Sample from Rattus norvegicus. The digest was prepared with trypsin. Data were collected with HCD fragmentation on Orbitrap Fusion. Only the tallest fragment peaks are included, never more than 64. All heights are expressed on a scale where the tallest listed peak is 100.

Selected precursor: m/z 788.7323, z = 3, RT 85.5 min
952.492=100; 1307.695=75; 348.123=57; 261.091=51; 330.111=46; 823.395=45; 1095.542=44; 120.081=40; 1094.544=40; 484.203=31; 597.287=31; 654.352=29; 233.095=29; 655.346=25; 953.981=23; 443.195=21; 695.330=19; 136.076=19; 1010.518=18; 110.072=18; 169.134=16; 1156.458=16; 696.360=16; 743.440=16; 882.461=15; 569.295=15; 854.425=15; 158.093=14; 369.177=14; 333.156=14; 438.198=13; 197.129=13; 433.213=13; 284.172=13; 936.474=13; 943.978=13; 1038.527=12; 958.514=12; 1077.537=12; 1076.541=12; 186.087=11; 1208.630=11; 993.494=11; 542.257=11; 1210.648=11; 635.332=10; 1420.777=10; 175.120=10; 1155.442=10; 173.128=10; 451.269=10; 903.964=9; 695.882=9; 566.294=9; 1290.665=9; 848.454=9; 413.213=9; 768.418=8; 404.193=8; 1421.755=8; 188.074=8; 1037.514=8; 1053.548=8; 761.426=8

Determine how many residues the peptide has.
Peptide length = 21 residues.

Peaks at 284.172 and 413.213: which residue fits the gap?
The gap is 129.041, which matches glutamate (E), residue mass 129.043.

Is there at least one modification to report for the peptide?
No modifications to list.

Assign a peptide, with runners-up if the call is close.
MESLPVGDDLPSLQNLLEEHK
Certainty: 0.99

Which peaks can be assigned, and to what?
110.07 H immonium, 169.13 PV-CO internal, 197.13 PV internal, 233.10 a(2), 261.09 b(2), 284.17 y(2), 330.11 b(3)-H2O, 348.12 b(3), 369.18 PVGD internal, 413.21 y(3), 443.20 b(4)-H2O, 484.20 PVGDD internal, 542.26 y(4), 597.29 PVGDDL internal, 654.35 y(11) 2+, 655.35 y(5), 768.42 y(6), 854.43 y(15) 2+, 882.46 y(7), 903.96 y(16) 2+, 943.98 y(17)-NH3 2+, 952.49 y(17) 2+, 993.49 y(8)-NH3, 1010.52 y(8), 1210.65 y(10), 1290.67 y(11)-NH3, 1307.70 y(11), 1420.78 y(12)
Probably mixed in: NAFAC[Carbamidomethyl]FDEEAIGTIQEDYLR, 3+, precursor 788.03. Ions: 175.12 y(1), 186.09 b(2), 333.16 b(3), 404.19 b(4), 451.27 y(3), 566.29 y(4), 823.40 y(6), 936.47 y(7), 1094.54 y(9), 1155.44 b(10)